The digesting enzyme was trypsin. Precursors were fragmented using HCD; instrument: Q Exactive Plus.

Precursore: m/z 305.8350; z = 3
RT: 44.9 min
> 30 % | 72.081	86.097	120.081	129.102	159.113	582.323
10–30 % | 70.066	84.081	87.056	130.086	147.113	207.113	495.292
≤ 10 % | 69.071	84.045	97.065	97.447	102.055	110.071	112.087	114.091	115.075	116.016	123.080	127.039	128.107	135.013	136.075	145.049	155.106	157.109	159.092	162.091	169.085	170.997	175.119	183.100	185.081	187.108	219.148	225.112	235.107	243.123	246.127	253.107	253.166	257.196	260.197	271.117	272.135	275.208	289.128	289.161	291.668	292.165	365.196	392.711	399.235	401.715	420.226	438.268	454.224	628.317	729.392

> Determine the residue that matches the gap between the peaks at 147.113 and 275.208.
The residue matching the gap of 128.095 is lysine (K), residue mass 128.095.

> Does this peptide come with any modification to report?
No modification to report.

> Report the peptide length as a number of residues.
Residues: 8.

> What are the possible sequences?
SVFSGYKK
Posterior probability: 99%

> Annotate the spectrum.
imm(V): 72.081
imm(K-NH3): 84.081
imm(F): 120.081
y1-H2O+: 129.102
y1-NH3+: 130.086
imm(Y): 136.075
y1+: 147.113
a2+: 159.113
b2+: 187.108
internal FS-CO: 207.113
internal FS: 235.107
y2-H2O+: 257.196
y2+: 275.208
y5++: 291.668
internal YK: 292.165
y6++: 365.196
y3+: 438.268
y4+: 495.292
y5+: 582.323
y6+: 729.392

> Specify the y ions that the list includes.
y1, y2, y3, y4, y5 and y6.

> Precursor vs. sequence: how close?
A theoretical m/z of 305.8360 puts the error at -3.3 ppm.